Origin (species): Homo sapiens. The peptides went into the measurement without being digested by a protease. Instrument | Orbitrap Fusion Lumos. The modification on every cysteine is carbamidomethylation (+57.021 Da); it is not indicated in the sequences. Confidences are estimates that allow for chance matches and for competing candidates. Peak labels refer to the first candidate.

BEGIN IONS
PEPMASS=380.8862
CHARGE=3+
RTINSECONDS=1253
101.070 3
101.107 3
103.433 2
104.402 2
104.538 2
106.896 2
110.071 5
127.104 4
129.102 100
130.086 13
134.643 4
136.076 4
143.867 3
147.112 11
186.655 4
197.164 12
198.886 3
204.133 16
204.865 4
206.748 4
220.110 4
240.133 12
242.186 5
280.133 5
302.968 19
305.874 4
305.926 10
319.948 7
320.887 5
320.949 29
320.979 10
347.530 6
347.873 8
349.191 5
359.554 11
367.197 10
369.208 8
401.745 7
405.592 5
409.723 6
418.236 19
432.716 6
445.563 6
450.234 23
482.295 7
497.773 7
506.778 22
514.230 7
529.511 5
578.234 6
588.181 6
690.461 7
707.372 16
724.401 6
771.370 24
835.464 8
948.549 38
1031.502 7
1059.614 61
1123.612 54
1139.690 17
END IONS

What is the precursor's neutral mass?
1139.637 Da [(m/z − 1.00728) × 3].

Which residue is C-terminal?
Residue: lysine (K).

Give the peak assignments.
147.11: y1 +K
204.13: y2 +G
367.20: y3 +Y
514.23: y4 +M[Oxidation]
771.37: y6 +EK
450.23: y7^2 +K
506.78: y8^2 +I
242.19: b2 +KI
497.77: b8^2
129.10: y1-18
130.09: y1-17
707.37: y6-64
835.46: y7-64
418.24: y7-64^2
948.55: y8-64
482.30: b4-17
101.11: a1
359.55: precursor-64^3
136.08: imm. Y

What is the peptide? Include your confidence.
1. KIKEKM[Oxidation]YGK, 0.99

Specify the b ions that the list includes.
b2 and b8.